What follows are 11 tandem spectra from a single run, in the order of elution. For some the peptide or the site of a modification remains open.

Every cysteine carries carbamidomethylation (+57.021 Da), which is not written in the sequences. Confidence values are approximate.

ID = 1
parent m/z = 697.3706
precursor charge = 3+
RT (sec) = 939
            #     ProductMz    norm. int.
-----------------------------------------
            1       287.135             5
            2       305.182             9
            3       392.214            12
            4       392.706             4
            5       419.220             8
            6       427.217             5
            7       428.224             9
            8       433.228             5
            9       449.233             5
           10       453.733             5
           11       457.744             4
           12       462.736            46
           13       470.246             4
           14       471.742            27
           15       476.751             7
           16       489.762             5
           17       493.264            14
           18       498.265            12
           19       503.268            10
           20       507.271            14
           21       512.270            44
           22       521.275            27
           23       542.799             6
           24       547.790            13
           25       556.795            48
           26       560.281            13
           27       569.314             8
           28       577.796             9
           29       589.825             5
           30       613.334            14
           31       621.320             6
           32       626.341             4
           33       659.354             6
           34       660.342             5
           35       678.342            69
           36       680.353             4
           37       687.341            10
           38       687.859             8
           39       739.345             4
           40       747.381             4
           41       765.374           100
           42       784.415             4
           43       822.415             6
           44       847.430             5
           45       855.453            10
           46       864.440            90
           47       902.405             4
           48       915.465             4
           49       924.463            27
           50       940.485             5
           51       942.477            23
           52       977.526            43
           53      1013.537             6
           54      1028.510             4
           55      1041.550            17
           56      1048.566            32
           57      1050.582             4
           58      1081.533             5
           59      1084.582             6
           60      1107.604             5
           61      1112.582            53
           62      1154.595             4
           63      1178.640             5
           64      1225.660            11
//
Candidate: AGANRVGASASVAIVSGQTSSAK as its M+1 isotope (0.99)
Modified residues: none; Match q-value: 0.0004
Assignments:
287.135 → int(GQT)
305.182 → y3
392.214 → y4
392.706 → b9^2
419.220 → b10-18^2
428.224 → b10^2
462.736 → b11-18^2
470.246 → b5
471.742 → b11^2
493.264 → y5
512.270 → b12-18^2
521.275 → b12^2
547.790 → b13-18^2
556.795 → b13^2
569.314 → b6
613.334 → b14^2
621.320 → y6
626.341 → b7
678.342 → y7
680.353 → b8-17
687.859 → y15-18^2
765.374 → y8
784.415 → b9
855.453 → b10
864.440 → y9
924.463 → b11-18
942.477 → b11
977.526 → y10
1041.550 → b12
1048.566 → y11
1084.582 → a13
1112.582 → b13
1225.660 → b14

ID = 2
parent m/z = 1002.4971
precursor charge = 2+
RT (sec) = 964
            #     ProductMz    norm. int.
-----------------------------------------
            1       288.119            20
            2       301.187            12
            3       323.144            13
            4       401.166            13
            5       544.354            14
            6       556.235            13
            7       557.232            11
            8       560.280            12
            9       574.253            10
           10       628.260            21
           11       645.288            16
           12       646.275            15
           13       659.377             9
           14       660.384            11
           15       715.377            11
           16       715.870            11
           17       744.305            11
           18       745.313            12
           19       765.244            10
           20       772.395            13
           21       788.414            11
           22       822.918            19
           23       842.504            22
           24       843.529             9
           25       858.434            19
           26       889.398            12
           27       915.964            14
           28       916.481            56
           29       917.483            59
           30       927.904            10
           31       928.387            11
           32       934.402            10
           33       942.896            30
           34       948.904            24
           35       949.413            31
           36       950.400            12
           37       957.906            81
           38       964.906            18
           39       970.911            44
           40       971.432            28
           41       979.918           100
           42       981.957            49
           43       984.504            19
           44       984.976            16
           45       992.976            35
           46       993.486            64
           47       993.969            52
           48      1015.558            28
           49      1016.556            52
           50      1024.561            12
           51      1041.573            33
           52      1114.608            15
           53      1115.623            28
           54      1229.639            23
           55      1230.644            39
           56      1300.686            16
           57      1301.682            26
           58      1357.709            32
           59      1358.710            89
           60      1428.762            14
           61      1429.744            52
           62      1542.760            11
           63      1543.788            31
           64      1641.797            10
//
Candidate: ATDATNAGADVVGAEDLQKR as its M+2 isotope (0.95)
Modified residues: none; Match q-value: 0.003
Assignments:
288.119 → b3
544.354 → y4
556.235 → b6-18
574.253 → b6
628.260 → b7-17
645.288 → b7
659.377 → y5
660.384 → y5 13C
788.414 → y6
916.481 → y8
917.483 → y8 13C
992.976 → p-17^2
993.486 → p-17^2 13C
1015.558 → y9
1016.556 → y9 13C
1114.608 → y10
1229.639 → y11
1230.644 → y11 13C
1300.686 → y12
1301.682 → y12 13C
1357.709 → y13
1358.710 → y13 13C
1428.762 → y14
1542.760 → y15

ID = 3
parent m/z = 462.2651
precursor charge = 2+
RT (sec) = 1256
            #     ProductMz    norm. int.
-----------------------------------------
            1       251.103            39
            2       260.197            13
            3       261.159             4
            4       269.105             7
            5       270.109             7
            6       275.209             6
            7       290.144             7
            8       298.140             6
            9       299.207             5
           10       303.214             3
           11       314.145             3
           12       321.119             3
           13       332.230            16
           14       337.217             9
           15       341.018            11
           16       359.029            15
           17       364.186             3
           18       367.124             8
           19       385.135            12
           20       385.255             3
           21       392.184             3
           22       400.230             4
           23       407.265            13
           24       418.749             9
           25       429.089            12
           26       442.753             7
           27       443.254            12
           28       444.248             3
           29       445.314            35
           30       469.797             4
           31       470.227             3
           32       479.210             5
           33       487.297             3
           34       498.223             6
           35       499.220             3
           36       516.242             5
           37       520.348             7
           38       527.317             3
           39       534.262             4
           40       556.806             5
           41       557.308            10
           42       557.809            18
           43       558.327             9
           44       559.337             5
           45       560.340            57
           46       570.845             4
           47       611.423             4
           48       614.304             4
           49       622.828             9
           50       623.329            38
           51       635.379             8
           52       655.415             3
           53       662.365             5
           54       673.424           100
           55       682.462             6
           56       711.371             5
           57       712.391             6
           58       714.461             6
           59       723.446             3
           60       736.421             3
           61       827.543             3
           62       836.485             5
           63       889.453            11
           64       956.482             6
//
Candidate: SYIDIGKK (0.99)
Modified residues: none; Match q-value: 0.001
Assignments:
251.103 → b2
275.209 → y2
299.207 → int(IGK)
332.230 → y3
337.217 → y6^2
364.186 → b3
392.184 → int(YID)
418.749 → y7^2
445.314 → y4
479.210 → b4
560.340 → y5
655.415 → y6-18
673.424 → y6
836.485 → y7

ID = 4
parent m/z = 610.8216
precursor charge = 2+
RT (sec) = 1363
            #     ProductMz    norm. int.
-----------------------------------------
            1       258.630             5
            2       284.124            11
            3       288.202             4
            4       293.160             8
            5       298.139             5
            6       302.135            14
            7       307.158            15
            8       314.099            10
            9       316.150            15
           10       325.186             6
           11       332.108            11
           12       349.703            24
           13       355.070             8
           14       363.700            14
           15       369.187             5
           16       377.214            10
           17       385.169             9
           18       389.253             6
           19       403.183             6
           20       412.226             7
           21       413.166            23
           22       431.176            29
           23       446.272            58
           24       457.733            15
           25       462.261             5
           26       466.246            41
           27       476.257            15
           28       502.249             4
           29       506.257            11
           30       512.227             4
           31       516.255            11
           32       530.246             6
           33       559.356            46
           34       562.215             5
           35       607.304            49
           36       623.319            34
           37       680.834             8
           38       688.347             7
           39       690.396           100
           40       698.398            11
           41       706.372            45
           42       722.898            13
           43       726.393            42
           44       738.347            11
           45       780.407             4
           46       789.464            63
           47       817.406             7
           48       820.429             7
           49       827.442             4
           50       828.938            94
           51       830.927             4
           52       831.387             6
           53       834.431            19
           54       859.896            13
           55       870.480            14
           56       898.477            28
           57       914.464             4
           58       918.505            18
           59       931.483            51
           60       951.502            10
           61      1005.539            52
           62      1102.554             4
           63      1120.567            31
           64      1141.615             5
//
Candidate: VDSEVMLGTLR as its M+1 isotope (0.99)
Modified residues: none; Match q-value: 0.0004
Assignments:
284.124 → b3-18
288.202 → y2
298.139 → int(SEV-18)
302.135 → b3
314.099 → int(DSE-18)
316.150 → int(SEV)
332.108 → int(DSE)
389.253 → y3
403.183 → a4
413.166 → b4-18
431.176 → b4
446.272 → y4
502.249 → a5
530.246 → b5
559.356 → y5
690.396 → y6
789.464 → y7
831.387 → b8
918.505 → y8
1005.539 → y9
1102.554 → y10-18
1120.567 → y10

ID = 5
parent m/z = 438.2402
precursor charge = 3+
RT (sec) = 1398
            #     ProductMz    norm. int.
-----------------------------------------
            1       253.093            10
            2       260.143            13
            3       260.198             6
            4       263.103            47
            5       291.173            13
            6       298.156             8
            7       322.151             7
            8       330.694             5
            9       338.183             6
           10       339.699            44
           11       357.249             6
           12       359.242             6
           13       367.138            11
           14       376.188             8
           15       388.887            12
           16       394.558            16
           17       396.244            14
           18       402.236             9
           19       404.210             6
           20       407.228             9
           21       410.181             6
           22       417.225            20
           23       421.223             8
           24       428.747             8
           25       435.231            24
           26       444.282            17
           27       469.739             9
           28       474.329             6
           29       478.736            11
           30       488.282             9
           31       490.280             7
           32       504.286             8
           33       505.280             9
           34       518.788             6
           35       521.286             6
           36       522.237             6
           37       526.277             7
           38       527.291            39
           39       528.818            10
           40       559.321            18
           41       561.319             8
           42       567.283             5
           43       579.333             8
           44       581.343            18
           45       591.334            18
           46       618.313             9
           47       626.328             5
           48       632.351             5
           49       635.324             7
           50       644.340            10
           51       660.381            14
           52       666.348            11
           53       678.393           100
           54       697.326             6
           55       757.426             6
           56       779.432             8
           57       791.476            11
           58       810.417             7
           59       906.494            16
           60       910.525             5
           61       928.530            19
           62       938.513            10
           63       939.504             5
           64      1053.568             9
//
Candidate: MKFDIPHSLPK (0.98)
Modified residues: none; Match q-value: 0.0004
Assignments:
260.143 → b2
263.103 → int(FD)
291.173 → y5^2
322.151 → int(PHS)
330.694 → y6-18^2
338.183 → int(HSL)
339.699 → y6^2
357.249 → y3
376.188 → int(FDI)
394.558 → y10^3
396.244 → y7^2
444.282 → y4
469.739 → b8-18^2
478.736 → b8^2
522.237 → b4
526.277 → b9-18^2
527.291 → y9^2
581.343 → y5
591.334 → y10^2
635.324 → b5
660.381 → y6-18
678.393 → y6
791.476 → y7
906.494 → y8
1053.568 → y9

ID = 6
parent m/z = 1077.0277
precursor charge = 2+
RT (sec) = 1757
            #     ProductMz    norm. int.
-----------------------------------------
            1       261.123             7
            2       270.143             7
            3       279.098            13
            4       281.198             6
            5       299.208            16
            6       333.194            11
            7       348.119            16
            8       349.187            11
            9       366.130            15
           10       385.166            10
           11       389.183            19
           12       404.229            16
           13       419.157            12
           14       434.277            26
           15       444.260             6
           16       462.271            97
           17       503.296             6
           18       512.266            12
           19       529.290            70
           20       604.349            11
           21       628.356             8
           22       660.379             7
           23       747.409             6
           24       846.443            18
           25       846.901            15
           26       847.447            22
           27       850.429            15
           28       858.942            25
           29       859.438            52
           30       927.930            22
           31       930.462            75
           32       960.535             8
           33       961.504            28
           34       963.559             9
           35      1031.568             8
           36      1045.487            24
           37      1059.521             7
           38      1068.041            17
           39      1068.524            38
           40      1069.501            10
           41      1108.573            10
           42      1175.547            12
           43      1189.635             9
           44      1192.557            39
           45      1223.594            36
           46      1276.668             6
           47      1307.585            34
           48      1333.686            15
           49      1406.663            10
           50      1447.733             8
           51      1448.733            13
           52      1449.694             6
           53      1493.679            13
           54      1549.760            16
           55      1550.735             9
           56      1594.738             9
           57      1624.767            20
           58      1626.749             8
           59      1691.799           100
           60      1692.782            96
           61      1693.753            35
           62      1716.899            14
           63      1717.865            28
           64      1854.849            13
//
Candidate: KGIYPTSVDFN(+0.98)GNMVPAWR (0.99)
Modified residues: deamidation on N11; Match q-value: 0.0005
Assignments:
261.123 → int(YP)
281.198 → b3-18
299.208 → b3
434.277 → a4
444.260 → b4-18
462.271 → b4
512.266 → y4-17
529.290 → y4
628.356 → y5
660.379 → b6
747.409 → b7
927.930 → y16^2
930.462 → y8
961.504 → b9
1045.487 → y9
1068.524 → p-17^2
1108.573 → b10
1192.557 → y10
1223.594 → b11
1307.585 → y11
1406.663 → y12
1493.679 → y13
1594.738 → y14
1624.767 → b15
1691.799 → y15
1854.849 → y16

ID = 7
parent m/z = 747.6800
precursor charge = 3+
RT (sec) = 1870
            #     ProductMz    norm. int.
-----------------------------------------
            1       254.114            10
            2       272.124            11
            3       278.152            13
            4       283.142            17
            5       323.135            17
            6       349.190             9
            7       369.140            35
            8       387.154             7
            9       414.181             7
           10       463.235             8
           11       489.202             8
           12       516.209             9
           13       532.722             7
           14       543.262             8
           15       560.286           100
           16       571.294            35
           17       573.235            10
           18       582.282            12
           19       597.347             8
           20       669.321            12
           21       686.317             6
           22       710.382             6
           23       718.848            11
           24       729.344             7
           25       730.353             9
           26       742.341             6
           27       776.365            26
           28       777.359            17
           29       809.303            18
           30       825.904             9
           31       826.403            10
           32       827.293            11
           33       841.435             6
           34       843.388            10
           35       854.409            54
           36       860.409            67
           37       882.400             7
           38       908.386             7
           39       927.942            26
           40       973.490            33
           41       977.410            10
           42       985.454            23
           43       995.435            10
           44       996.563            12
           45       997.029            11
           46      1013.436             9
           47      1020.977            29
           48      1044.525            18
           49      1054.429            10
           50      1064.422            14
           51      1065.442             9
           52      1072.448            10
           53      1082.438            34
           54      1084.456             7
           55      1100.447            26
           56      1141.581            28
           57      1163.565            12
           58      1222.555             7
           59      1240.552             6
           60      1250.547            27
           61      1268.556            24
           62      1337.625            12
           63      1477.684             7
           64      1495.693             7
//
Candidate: no peptide assigned

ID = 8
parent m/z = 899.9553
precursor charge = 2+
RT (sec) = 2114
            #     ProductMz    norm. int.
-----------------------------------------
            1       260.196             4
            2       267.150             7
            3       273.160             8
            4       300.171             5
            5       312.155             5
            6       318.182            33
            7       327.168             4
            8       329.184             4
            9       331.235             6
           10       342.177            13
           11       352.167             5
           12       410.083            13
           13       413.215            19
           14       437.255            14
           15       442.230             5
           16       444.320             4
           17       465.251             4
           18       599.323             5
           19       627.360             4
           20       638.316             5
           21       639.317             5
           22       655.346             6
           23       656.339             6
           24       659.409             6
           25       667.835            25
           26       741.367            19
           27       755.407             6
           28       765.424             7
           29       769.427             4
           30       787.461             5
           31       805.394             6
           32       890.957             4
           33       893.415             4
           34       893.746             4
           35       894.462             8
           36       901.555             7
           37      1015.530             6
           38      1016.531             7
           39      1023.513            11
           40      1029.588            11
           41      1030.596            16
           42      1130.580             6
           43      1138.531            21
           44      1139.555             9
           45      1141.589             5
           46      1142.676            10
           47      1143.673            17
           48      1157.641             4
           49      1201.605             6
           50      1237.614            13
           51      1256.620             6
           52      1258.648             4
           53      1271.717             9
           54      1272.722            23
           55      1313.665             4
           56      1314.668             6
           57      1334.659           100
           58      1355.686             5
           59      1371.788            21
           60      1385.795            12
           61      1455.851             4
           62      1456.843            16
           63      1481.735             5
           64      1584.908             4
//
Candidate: IGFFPVDEESLNYLR (0.99)
Modified residues: none; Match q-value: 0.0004
Assignments:
300.171 → b3-18
312.155 → int(PVD)
318.182 → b3
352.167 → int(GFF)
437.255 → a4
465.251 → b4
667.835 → y11^2
741.367 → y12^2
765.424 → y6
890.957 → p-18^2
894.462 → y7
1023.513 → y8
1138.531 → y9
1237.614 → y10
1334.659 → y11
1481.735 → y12

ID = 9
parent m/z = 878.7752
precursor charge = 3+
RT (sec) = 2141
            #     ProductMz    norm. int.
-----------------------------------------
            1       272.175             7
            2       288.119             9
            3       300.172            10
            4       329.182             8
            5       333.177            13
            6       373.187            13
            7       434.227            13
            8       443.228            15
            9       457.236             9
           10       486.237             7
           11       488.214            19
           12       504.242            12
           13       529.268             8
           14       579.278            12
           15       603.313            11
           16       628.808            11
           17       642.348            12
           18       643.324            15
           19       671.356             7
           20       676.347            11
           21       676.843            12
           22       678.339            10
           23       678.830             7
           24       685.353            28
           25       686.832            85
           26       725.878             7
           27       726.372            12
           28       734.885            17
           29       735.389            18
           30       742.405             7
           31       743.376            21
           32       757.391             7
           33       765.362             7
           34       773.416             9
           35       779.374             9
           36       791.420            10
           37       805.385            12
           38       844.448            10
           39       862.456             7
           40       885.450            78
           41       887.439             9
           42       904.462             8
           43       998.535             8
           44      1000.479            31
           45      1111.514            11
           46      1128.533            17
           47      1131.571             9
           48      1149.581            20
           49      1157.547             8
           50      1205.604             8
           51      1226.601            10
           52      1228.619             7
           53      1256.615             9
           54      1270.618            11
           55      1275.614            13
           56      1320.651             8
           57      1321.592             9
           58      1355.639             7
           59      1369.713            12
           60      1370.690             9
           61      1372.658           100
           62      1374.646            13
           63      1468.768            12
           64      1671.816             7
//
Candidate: TVSSFVGLATGELPFQDPK(+226.08)TGEK (0.90)
Modified residues: biotinylation on K19; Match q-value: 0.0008
Assignments:
288.119 → int(TGE)
333.177 → y3
373.187 → int(PFQ)
434.227 → y4
443.228 → y6^2
488.214 → int(PFQD)
504.242 → b5-18
603.313 → b6-18
678.339 → b7
686.832 → y10^2
743.376 → y11^2
773.416 → b8-18
791.420 → b8
844.448 → b9-18
862.456 → b9
885.450 → y6
1000.479 → y7
1111.514 → y8-17
1128.533 → y8
1131.571 → b12-18
1149.581 → b12
1275.614 → y9
1355.639 → y10-17
1372.658 → y10
1671.816 → y13

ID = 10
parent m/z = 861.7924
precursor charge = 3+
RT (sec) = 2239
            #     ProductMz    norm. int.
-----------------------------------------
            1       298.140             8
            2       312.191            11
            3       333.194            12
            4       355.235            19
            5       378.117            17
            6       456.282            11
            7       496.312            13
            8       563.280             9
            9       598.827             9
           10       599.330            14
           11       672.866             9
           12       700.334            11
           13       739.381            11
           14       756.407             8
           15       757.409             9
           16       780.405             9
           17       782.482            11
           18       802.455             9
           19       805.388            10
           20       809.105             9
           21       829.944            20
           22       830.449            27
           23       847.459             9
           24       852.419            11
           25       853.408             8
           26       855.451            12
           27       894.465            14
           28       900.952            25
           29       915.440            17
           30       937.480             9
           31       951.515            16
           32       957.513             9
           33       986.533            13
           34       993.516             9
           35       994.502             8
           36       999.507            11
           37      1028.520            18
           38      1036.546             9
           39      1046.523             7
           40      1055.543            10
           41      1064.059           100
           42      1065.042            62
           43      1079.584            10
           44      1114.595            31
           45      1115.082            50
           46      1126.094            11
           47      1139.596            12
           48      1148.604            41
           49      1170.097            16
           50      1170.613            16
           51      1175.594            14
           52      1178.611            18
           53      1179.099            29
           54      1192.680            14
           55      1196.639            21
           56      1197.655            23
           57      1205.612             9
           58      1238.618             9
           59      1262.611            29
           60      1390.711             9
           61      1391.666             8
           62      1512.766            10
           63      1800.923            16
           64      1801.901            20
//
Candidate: ASKPTLLAPEALQSFLSQHTEWK as its M+1 isotope (0.99)
Modified residues: none; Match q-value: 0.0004
Assignments:
298.140 → int(APE)
312.191 → int(PTL)
333.194 → y2
496.312 → int(PTLLA)
563.280 → y4
700.334 → y5
782.482 → b8
852.419 → y14^2
855.451 → p-18^3
900.952 → y15^2
915.440 → y7
1028.520 → y8
1139.596 → y20-18^2
1148.604 → y20^2
1175.594 → y9
1192.680 → b12
1262.611 → y10
1800.923 → y15

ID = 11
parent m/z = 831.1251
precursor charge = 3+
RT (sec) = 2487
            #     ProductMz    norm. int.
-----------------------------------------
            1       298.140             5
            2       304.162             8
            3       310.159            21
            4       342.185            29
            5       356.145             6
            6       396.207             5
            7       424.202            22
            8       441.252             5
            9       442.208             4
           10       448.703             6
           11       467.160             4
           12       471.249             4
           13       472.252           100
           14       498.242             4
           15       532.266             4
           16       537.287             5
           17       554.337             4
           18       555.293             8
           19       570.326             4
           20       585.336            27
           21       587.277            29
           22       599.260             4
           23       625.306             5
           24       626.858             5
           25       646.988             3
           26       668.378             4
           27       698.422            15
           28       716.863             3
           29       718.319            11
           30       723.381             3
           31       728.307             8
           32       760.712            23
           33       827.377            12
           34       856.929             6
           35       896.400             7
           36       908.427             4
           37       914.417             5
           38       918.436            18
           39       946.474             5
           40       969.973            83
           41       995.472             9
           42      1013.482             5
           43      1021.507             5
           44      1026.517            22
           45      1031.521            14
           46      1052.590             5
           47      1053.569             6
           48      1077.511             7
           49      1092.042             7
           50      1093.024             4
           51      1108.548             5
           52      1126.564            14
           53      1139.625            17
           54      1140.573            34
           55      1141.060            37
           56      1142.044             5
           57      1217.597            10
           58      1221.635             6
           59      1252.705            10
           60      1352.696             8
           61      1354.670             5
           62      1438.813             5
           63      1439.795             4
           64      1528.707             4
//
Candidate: IIPEETAAEVSVISK(+226.08)LLPAER (0.40)
Assignments:
298.140 → int(PAE)
304.162 → y2
356.145 → int(PEE)
472.252 → y4
537.287 → int(ISK(+226.08)-18)
555.293 → int(ISK(+226.08))
570.326 → y8^2
585.336 → y5
626.858 → y9^2
668.378 → int(ISK(+226.08)L)
698.422 → y6
723.381 → y18^3
1052.590 → y7
1139.625 → y8
1140.573 → b11
1221.635 → b12-18
1252.705 → y9
1438.813 → y11

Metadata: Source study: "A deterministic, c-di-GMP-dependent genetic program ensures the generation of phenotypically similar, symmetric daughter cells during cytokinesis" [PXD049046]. Sample organism: Myxococcus xanthus. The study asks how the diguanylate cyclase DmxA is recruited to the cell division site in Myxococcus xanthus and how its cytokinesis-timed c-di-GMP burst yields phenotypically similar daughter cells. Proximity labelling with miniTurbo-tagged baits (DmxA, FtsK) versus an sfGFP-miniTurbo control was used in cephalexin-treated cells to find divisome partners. Sample details: material: cells; treatment: biotin 100 µM and cephalexin 35 µg/ml; time: 4 h; medium: 1% CTT liquid medium; extract: streptavidin enrichment of biotinylated proteins, on-bead tryptic digest. The enzyme used for digestion was trypsin. The measurements used Orbitrap Exploris 480 as the mass spectrometer and HCD for fragmentation.